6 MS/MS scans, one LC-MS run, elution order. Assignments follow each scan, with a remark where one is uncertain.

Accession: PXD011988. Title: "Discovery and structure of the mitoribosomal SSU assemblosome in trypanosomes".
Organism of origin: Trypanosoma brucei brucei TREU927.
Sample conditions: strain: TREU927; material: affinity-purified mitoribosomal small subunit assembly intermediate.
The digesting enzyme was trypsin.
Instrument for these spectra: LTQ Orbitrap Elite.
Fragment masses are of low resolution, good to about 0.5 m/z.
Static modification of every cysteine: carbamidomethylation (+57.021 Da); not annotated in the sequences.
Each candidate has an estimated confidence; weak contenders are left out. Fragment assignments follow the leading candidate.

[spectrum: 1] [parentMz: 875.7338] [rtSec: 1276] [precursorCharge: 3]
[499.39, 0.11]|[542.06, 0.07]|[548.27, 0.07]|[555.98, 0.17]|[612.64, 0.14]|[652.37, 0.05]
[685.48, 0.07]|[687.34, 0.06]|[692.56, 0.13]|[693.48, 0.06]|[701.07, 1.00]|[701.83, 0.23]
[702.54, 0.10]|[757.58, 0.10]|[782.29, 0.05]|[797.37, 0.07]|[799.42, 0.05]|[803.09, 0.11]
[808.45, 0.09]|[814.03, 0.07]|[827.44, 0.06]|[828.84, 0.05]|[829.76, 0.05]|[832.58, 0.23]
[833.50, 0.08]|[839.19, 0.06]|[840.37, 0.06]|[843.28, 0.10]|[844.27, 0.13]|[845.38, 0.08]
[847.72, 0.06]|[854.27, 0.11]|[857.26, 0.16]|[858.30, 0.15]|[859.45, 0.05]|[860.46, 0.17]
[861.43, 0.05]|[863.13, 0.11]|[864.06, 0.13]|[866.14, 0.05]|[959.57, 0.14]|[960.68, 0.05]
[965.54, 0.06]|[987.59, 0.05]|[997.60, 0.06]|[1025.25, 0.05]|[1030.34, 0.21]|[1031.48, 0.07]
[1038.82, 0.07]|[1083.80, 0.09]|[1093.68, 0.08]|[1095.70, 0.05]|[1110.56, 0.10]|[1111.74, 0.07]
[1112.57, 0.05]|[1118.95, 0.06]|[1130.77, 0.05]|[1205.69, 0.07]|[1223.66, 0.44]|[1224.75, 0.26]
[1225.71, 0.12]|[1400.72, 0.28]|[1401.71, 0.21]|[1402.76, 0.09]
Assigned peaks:
y4	548.27
y5 +H	685.48
y6 +N	799.42
y7 +C	959.57
y8 +A	1030.34
y11 +PCI	1400.72
y11++	701.07
y12++ +I	757.58
y13++ +I	814.03
y18++	1083.80
y21+++ +AEE	832.58
b9	997.60
b9++	499.39
b10 +I	1110.56
b11 +I	1223.66
b11++	612.64
b14++ +PCI	797.37
b18++	1038.82
b11-H2O	1205.69
b10++ or b15+++	555.98
y7 M+1	960.68
y8 M+1	1031.48
b10 M+1	1111.74
b11 M+1	1224.75
y11 M+1	1401.71
Assignment: KAEEGHTEDIIPCIACNHCVNR with an M+2 precursor
P(correct): 0.99
Protein: 2,4-dienoyl-coa reductase-like protein (Tb07.10C21.490, Q582G9)
Residues: 353-374
Measured neutral mass: 2624.180 Da (M+2 peak)
Residues the ladder does not order: A2-E4, G5-D9, P12-I14, C19-R22

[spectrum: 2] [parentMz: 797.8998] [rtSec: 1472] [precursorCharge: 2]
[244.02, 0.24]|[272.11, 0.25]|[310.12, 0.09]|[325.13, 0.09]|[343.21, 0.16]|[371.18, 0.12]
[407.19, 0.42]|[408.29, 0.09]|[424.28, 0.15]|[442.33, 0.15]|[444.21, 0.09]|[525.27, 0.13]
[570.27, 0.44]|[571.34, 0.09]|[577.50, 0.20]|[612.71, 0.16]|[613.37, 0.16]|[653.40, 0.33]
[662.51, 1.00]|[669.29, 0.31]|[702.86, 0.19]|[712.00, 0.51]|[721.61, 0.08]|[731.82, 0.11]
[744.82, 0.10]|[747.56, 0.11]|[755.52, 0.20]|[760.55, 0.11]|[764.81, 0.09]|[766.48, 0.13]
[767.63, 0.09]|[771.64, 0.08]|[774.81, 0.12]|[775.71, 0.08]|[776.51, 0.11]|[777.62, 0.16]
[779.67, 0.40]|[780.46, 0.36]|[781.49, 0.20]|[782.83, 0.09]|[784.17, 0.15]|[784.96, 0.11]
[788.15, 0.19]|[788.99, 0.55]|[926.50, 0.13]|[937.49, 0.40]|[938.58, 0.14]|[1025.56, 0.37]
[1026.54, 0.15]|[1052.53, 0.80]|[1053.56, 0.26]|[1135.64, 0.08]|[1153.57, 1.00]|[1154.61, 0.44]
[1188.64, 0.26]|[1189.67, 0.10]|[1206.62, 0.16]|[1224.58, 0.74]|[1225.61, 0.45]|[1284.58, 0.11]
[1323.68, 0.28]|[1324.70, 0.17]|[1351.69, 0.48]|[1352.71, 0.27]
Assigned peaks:
y3 +YPK	407.19
y4 +Y	570.27
y5 +V	669.29
y7 +HM	937.49
y8 +N[Deamidated]	1052.53
y9 +T	1153.57
y9++	577.50
y10 +A	1224.58
y11 +V	1323.68
y11++	662.51
y12++ +V	712.00
y13++ +A	747.56
b3 +TAV	272.11
b4 +V	371.18
b5 +A	442.33
b9	926.50
b10 +V	1025.56
b11 +Y	1188.64
b12 +Y	1351.69
y10-H2O	1206.62
b5-H2O	424.28
b6-H2O	525.27
a4	343.21
parent-H2O++	788.99
y3 M+1	408.29
y4 M+1	571.34
y7 M+1	938.58
b10 M+1	1026.54
y8 M+1	1053.56
y9 M+1	1154.61
b11 M+1	1189.67
y10 M+1	1225.61
y11 M+1	1324.70
b12 M+1	1352.71
Assignment: TAVVATN[Deamidated]HMVYYPK
P(correct): 0.98
Protein: 30S Ribosomal protein S17, putative (Tb09.211.2580, Q38DP8)
Residues: 106-119
Measured neutral mass: 1593.785 Da
Residues the ladder does not order: H8-M9, P13-K14

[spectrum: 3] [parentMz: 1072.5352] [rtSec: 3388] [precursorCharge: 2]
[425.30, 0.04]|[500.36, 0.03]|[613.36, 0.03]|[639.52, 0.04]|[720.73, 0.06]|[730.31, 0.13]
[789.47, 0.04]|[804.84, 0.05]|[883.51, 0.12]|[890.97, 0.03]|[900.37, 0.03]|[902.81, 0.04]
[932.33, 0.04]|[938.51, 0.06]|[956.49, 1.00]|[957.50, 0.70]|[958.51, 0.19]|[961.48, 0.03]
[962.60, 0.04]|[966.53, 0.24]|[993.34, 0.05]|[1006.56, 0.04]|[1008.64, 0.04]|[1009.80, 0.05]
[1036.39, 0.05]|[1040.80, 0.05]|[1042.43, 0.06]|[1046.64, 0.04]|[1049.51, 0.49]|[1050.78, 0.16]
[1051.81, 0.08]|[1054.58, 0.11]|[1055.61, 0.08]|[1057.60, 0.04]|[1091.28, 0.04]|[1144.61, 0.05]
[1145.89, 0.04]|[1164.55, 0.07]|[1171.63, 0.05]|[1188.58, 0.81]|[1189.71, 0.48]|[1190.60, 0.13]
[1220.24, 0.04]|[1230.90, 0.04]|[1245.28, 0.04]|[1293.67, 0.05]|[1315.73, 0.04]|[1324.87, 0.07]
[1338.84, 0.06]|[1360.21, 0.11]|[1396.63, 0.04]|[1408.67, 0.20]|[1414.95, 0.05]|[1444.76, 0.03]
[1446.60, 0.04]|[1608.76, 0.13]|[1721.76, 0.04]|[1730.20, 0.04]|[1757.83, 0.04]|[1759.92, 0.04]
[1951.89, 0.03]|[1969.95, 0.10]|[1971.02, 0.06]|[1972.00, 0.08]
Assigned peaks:
y4	500.36
y6 +MV	730.31
y8 +PE	956.49
y11 +AED[Cation:Na]	1293.67
b4	425.30
b11	1188.58
b16	1757.83
y8-H2O	938.51
b13-H2O	1396.63
y17 or b18	1969.95
y8 M+1	957.50
b11 M+1	1189.71
Assignment: SSHLVLTLAEDPEMVLPDR with a sodium ion in place of a proton (+21.982 Da) (unlocalised)
P(correct): 0.40
Also possible: another sequence or form, 0.60
Measured neutral mass: 2143.056 Da

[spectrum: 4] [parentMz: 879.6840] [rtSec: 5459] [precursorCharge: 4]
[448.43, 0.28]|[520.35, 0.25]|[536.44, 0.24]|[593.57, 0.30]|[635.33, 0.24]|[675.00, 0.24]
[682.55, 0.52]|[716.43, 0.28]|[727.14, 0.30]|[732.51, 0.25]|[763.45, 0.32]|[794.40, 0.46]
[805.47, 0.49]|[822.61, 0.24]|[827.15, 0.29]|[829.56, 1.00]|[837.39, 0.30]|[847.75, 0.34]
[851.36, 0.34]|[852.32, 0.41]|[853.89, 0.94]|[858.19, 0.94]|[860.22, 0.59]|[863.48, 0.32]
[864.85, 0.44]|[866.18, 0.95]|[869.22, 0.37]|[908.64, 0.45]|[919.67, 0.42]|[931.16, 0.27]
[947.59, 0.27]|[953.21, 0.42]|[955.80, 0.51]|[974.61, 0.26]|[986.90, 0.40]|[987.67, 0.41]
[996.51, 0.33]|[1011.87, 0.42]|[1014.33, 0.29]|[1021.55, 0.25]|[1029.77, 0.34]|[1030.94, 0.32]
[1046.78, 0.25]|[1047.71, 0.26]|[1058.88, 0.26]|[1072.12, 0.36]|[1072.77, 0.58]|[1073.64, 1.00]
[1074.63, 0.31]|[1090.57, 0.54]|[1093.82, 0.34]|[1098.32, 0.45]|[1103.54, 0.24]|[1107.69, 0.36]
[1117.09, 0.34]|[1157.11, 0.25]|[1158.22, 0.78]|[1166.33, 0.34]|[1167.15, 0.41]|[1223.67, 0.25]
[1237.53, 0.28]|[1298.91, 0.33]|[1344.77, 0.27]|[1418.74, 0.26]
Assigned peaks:
y6	682.55
y7 +F	829.56
y9 +NE	1072.77
y10++ +I	593.57
y15++	851.36
y16++ +H	919.67
y18++ +IA	1011.87
y18+++	675.00
y23+++	866.18
y25+++ +NF	953.21
y26+++ +T	986.90
b16++	908.64
b18++ +LE	1029.77
b21++ +SSV	1166.33
b29+++	1090.57
b21-H2O++	1157.11
Assignment: LGECVTNFTDTAYIAHLESSVINEFHLALTK with a sodium ion in place of a proton (+21.982 Da); the site is not settled
P(correct): 0.40
Also possible: another sequence or form, 0.60
Measured neutral mass: 3514.707 Da

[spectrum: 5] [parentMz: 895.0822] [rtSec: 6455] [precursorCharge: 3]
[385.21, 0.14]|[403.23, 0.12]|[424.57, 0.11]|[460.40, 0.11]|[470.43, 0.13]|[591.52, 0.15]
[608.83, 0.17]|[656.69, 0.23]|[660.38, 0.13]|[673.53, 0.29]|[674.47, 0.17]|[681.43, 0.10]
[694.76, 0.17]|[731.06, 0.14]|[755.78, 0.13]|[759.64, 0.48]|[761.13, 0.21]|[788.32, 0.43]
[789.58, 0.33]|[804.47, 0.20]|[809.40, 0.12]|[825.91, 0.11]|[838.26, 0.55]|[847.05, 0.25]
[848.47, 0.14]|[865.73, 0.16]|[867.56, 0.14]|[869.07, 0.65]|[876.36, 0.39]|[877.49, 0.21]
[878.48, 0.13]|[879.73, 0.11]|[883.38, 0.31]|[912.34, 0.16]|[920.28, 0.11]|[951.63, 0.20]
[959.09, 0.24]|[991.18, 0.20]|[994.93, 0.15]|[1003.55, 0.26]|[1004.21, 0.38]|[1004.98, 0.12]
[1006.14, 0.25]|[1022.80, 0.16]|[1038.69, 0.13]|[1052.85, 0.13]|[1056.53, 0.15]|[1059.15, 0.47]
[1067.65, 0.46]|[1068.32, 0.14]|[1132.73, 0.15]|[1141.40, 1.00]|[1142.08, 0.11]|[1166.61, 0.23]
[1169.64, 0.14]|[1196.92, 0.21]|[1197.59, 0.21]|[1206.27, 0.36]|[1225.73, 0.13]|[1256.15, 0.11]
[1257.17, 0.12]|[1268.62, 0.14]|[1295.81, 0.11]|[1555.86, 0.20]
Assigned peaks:
y6	673.53
y8 +YD	951.63
y9 +S	1038.69
y11 +GA	1166.61
y12 +E	1295.81
y14 +FI	1555.86
y18++	1003.55
y19++ +Q	1067.65
y20++ +F	1141.40
y22++ +TE	1256.15
b4	403.23
b12++	694.76
b13++ +E	759.64
b18++	1006.14
b4-H2O	385.21
b6-H2O	660.38
y7 or b14++	788.32
Assignment: GDTEFQALVEFIEGASYDQLISGR with a potassium ion in place of a proton (+37.956 Da) (unlocalised)
P(correct): 0.40
Also possible: another sequence or form, 0.60
Measured neutral mass: 2682.225 Da

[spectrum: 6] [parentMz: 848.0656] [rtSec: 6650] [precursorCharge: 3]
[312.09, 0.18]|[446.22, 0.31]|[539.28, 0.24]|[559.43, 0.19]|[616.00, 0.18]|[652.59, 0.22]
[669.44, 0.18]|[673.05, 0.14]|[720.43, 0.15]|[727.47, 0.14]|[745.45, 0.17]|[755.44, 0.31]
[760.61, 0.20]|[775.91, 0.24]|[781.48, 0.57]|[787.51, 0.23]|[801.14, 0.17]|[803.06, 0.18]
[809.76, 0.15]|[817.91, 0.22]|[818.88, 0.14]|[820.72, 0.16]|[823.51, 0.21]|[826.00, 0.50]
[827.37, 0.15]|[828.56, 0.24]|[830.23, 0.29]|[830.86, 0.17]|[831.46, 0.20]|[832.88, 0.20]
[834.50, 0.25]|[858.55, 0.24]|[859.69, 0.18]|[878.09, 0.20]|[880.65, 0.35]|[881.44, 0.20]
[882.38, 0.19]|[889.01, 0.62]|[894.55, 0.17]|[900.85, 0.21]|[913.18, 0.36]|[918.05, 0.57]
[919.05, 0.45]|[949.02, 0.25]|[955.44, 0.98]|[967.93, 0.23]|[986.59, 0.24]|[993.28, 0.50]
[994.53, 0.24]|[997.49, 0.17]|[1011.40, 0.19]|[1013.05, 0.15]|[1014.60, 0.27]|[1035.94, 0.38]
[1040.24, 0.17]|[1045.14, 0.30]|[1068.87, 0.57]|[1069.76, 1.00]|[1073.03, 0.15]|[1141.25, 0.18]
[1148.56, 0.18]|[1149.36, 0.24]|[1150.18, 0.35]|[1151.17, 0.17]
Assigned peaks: -
Assignment: unidentified
Measured neutral mass: 2541.175 Da